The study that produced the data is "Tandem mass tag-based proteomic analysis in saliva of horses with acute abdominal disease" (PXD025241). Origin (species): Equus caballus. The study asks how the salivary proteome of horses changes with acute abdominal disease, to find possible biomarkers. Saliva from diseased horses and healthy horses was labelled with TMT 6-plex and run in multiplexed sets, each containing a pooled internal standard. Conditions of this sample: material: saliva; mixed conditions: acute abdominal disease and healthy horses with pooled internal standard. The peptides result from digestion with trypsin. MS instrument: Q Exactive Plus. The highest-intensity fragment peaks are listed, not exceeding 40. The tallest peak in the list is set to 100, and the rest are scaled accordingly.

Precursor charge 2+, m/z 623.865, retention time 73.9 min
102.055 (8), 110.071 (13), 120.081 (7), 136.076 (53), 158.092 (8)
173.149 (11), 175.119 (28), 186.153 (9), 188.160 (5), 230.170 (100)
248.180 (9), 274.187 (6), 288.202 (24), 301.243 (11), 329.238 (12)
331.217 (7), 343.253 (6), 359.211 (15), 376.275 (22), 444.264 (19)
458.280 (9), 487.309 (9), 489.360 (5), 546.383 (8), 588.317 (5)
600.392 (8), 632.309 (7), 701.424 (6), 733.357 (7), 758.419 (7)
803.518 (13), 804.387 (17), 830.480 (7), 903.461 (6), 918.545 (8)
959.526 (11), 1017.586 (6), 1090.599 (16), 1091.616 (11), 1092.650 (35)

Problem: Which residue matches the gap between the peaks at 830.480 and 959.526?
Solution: A gap of 129.046 fits glutamate (E), residue mass 129.043.

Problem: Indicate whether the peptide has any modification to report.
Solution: Yes (a TMT 6/10/11-plex tag on the N-terminus).

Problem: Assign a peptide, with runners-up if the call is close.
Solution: [TMT6plex]-SGLLTEEIR (high)

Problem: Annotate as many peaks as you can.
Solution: 230.17 cleaved tag | 175.12 y1 | 288.20 y2 | 959.53 b7 | 487.31 b3 | 600.39 b4 | 102.06 Imm-E | 158.09 y1-NH3 | 830.48 b6

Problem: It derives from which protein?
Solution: Alpha-2-macroglobulin like 1 (A2ML1, F6YA47), residues 994 to 1002.

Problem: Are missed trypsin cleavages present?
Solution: None were missed.